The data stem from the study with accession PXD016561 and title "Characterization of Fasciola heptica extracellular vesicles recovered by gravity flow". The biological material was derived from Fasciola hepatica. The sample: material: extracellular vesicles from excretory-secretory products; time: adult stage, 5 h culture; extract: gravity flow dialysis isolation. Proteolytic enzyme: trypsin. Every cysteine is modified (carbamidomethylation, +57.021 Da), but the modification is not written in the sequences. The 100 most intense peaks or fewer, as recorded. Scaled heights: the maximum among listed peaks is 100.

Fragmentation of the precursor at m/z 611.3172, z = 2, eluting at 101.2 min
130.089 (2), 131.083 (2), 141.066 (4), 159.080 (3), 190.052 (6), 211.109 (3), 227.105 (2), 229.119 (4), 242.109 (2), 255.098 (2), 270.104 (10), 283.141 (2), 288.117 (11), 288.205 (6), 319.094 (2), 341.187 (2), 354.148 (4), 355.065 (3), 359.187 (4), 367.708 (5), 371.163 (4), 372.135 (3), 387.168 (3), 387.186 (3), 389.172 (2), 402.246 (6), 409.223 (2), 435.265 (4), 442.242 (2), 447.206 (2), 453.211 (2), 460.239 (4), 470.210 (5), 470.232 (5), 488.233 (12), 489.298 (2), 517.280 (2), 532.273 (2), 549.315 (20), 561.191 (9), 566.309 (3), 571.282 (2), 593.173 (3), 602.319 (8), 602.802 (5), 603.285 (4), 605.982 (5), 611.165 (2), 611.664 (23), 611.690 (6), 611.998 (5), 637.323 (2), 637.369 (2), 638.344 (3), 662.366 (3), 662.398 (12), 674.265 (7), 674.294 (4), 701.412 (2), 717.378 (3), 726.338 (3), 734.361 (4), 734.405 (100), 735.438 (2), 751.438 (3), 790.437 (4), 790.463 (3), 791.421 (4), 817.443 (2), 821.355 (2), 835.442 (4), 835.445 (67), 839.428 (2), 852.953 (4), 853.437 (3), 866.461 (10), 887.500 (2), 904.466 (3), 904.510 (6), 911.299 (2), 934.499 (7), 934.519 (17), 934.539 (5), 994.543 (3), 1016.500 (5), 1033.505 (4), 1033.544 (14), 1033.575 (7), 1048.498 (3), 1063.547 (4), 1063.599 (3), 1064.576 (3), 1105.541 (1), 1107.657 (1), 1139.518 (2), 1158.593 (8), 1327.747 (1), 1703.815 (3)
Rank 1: GTEVTPAMFLR (99%)
Modifications: none | Chemical formula: C54H88N14O16S | Theoretical neutral mass: 1220.6223 Da | Mass error: -2.0 ppm | Backbone bonds with an ion: 7 of 10 | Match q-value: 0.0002 | Source protein: Hemoglobinase (D915_009627, A0A4E0RRX8) | Residues: 101-111
Peak identities:
a2 131.083
b2-18 141.066
int(EV-18) 211.109
int(EV) 229.119
b3-18 270.104
b3 288.117
y2 288.205
y6-17^2 359.187
y6^2 367.708
b4 387.186
y7-18^2 409.223
y3 435.265
int(PAMF) 447.206
a5 460.239
b5-18 470.232
b5 488.233
y9^2 532.273
y4 566.309
precursor-18^2 602.319
precursor-17^2 602.802
y6-17 717.378
y6 734.405
y7-18 817.443
y7 835.445
y8 934.519
y9 1063.547